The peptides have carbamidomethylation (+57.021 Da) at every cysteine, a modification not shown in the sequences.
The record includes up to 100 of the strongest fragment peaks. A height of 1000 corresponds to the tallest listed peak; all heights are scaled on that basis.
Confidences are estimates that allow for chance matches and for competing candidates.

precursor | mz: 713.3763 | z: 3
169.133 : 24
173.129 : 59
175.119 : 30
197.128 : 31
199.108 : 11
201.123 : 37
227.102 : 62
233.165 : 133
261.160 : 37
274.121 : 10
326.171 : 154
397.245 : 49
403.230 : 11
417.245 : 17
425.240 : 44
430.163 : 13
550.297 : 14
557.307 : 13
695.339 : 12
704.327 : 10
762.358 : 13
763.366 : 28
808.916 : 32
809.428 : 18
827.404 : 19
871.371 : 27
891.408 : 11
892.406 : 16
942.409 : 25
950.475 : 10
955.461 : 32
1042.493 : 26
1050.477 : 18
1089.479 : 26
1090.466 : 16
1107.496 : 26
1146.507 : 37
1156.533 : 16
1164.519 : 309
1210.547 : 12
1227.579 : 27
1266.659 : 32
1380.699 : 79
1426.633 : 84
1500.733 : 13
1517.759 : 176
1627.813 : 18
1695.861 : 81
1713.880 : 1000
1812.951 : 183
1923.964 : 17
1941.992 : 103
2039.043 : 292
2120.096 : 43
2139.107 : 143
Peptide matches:
1. VPEVPVHNSPSYIRPSGFR | 0.99
Mods: none
Formula: C97H148N28O27
Mass error: +0.1 ppm
Order not shown by the fragments: S9-F18
Peak labels:
175.119 → y1
1266.659 → y11
1380.699 → y12
1517.759 → y13
808.916 → y14 2+
1713.880 → y15
1812.951 → y16
1941.992 → y17
2039.043 → y18
197.128 → b2
326.171 → b3
425.240 → b4
1500.733 → y13-NH3
1695.861 → y15-H2O
169.133 → a2
397.245 → a4
199.108 → int. PE-CO
227.102 → int. PE

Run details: Source species: Nematostella vectensis. Protease used: trypsin. Data acquired on Q Exactive. The software merged each recognised isotope cluster into one peak at charge 1.